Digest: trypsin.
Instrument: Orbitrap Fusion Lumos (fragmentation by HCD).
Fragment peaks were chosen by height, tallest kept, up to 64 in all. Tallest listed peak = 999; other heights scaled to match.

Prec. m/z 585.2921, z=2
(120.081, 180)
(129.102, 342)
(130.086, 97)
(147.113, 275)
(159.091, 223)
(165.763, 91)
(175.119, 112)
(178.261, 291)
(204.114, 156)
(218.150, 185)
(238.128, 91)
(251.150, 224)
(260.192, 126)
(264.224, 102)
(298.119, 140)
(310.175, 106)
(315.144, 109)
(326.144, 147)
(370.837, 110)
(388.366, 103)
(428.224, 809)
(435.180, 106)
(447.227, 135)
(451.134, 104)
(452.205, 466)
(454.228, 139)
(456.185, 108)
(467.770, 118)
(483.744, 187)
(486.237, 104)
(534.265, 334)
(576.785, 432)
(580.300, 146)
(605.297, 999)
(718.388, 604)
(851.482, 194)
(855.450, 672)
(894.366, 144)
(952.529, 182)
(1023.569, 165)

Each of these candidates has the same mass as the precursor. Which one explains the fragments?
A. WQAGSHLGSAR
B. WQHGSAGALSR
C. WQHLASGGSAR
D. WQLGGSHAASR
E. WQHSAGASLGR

C, sequence WQHLASGGSAR. The b and y ions that match come to 4 for A, 6 for B, 9 for C, 4 for D and 6 for E.

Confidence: firm
Annotated peaks: {"imm. W": 159.091, "y1": 175.119, "int. HL": 251.150, "b2-NH3": 298.119, "b2": 315.144, "y9(2+)": 428.224, "b3-NH3": 435.180, "y5": 447.227, "b3": 452.205, "y10-NH3(2+)": 483.744, "y6": 534.265, "p-NH3(2+)": 576.785, "y7": 605.297, "y8": 718.388, "y9": 855.450}